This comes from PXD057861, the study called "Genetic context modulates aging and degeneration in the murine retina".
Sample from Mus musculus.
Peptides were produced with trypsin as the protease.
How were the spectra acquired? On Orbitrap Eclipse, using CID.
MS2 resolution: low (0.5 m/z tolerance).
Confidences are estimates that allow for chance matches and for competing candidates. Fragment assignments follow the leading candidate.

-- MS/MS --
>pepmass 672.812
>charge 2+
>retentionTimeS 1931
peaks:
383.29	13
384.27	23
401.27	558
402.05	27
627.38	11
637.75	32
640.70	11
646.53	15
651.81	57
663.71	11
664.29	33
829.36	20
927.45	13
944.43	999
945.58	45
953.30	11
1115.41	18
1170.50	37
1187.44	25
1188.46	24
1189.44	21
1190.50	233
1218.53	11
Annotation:
y3 +PER 401.27
b4 829.36
b5 +D 944.43
b7 +PE 1170.50
y3-17 384.27
b5 isotope 945.58
Match: [+304.2071]-SNC[+57.0215]YDPER
Confidence: 99%
PTMs: a TMTpro tag on the N-terminus and carbamidomethylation on C3
Calculated monoisotopic mass: 1343.6101 Da
Explained intensity: 75%
Bond coverage: 3 of 7
Specificity: one end was not made by the enzyme